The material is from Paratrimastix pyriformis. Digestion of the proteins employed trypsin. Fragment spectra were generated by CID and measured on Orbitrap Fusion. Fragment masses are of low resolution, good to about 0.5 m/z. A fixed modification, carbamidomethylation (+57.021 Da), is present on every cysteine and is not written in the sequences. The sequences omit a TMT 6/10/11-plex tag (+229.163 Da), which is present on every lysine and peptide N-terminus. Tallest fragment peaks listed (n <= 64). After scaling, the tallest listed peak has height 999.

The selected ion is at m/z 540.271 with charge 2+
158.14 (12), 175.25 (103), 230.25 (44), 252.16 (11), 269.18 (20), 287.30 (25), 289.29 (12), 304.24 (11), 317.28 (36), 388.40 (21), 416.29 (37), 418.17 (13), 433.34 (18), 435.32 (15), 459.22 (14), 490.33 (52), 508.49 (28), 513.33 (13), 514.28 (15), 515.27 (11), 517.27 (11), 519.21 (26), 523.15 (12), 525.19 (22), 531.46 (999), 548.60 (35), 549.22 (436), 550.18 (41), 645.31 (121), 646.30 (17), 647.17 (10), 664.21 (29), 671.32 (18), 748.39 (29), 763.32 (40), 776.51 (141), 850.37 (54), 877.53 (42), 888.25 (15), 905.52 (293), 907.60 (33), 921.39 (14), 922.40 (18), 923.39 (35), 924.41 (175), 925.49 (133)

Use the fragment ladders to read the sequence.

The 2+ precursor ion, m/z 540.271, has neutral mass 1078.527 Da.

Stepping through the y ions from the C-terminus, beginning from water plus a proton (19.018):
y1 175.25: +156.23 = R
y? 549.22: +373.97 = unidentified residues
y? 664.21: +114.99 = D
y? 763.32: +99.11 = V
How far from the last y ion to MH+? 316.21 = S with the terminal +229.16

b series read N-terminus first; origin at a proton (1.007):
b1 317.28: +316.27 = S with the terminal +229.16
b2 416.29: +99.01 = V
b4 645.31: +229.02 = tentatively D + N, or Q + T, order unknown
b5 776.51: +131.20 = M
b6 905.52: +129.01 = E
Subtract the last b ion from the whole peptide (MH+, less water): 156.00 = R

Joining the ladders at b 645.31 and y 549.22: 113.99 = N

So the match is SVDNMER, and its mass works out to 1078.528 Da.

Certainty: almost certain
Peak identities:
y1: 175.25
y2-NH3: 287.30
b1: 317.28
a2: 388.40
b2: 416.29
y4: 549.22
y4 isotope: 550.18
b4: 645.31
y5: 664.21
a5: 748.39
y6: 763.32
b5: 776.51
a6: 877.53
b6: 905.52